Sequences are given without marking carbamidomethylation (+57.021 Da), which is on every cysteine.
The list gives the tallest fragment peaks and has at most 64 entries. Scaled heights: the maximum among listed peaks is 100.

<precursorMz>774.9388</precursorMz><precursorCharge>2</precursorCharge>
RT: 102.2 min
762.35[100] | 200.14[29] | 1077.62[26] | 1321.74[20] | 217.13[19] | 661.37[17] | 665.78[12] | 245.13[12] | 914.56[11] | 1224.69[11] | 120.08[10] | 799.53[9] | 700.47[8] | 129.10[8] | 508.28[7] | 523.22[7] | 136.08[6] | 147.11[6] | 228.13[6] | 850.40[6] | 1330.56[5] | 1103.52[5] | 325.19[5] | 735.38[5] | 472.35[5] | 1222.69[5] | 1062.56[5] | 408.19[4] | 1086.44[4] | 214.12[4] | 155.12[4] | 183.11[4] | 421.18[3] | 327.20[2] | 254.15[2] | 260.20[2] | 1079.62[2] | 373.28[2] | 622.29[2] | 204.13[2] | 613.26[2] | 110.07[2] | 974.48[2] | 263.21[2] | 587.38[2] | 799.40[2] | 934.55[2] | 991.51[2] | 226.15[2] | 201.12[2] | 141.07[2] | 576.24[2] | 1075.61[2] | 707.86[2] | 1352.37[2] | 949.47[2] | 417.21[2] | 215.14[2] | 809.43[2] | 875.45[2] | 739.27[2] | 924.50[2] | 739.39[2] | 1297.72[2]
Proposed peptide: NLPFYDVLDVLIK
Probability: 0.99
Chemical formula: C75H117N15O20; Monoisotopic mass: 1547.8599 Da; Bond coverage: 10 of 12; Protein match: E3 SUMO-protein ligase PIAS2 (PIAS2, O75928); Location: 150-162; Residues the ladder does not order: N1-L2, V7-L8
Peak annotations: F immonium 120.08, y1-H2O 129.10, Y immonium 136.08, y1 147.11, a2 200.14, b2 228.13, y2 260.20, b3 325.19, y3 373.28, internal PFY 408.19, y4 472.35, internal PFYD 523.22, y5 587.38, internal PFYDV 622.29, y11^2+ 661.37, internal PFYDVL 735.38, y7 799.53, y8 914.56, y9 1077.62, y10 1224.69, y11 1321.74

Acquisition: In terms of species, the sample is from Homo sapiens. Experimental condition: strain: U2OS; treatment: untreated; time: 0 h; extract: His10-SUMO-2 conjugate purification (denaturing). Protease used: trypsin. Fragmentation = HCD.